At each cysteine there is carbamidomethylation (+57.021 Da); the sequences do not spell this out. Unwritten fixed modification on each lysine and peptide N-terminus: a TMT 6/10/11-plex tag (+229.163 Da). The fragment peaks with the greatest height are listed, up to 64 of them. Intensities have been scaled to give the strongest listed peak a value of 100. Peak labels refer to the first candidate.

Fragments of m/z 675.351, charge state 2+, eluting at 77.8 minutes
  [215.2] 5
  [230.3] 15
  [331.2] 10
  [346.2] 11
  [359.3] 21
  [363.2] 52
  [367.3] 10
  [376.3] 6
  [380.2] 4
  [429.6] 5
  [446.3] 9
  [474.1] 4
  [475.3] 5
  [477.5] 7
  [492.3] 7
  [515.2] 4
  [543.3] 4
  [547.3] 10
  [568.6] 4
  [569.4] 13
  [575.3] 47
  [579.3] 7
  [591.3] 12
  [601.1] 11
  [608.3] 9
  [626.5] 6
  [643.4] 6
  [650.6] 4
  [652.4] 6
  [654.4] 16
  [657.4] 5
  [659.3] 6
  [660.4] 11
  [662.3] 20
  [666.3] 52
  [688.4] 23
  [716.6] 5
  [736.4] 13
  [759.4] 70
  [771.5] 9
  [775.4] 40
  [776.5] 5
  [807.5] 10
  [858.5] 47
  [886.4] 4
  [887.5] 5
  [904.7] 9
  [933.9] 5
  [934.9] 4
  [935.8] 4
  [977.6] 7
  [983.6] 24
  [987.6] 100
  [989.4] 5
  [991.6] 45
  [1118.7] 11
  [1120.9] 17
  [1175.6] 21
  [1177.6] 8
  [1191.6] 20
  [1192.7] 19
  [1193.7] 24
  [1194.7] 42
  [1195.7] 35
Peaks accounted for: 363.2 = y(3) +MGR | 492.3 = y(4) +E | 591.3 = y(5) +V | 662.3 = y(6) +A | 775.4 = y(7) +L | 991.6 = y(9) +SE | 359.3 = b(1) +E | 446.3 = b(2) +S | 575.3 = b(3) +E | 688.4 = b(4) +L | 759.4 = b(5) +A | 858.5 = b(6) +V | 987.6 = b(7) +E | 1118.7 = b(8) +M | 1175.6 = b(9) +G | 346.2 = y(3)-NH3 | 475.3 = y(4)-NH3 | 886.4 = y(8)-H2O | 887.5 = y(8)-NH3 | 331.2 = a(1) | 547.3 = a(3) | 660.4 = a(4) | 666.3 = p-H2O²⁺ | 776.5 = y(7) 13C
Proposed sequence: ESELAVEMGR
P(correct): 0.99
Modifications: only the fixed ones | Elemental formula: C53[13C]4H97N14[15N]O20S | Theoretical neutral mass: 1348.6860 Da | Share of listed intensity explained: 60% | Bonds covered: 9 of 9 | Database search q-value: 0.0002 | Protein match: WASH complex subunit 4 (PAPYR_618, A0ABQ8UUT7) | Protein positions: 146-155 | Species: Paratrimastix pyriformis | Precursor neutral mass: 1348.687 Da | Stretches of unproven order: none

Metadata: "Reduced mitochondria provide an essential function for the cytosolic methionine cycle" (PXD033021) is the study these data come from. The sample comes from Paratrimastix pyriformis. Conditions of this sample: material: cells; tmt channels: differential centrifugation subcellular fractions (LOPIT). Proteins were proteolysed with trypsin. Fragmentation was carried out by CID, with Orbitrap Fusion as the instrument. The fragment scans are low resolution (about ±0.5 m/z).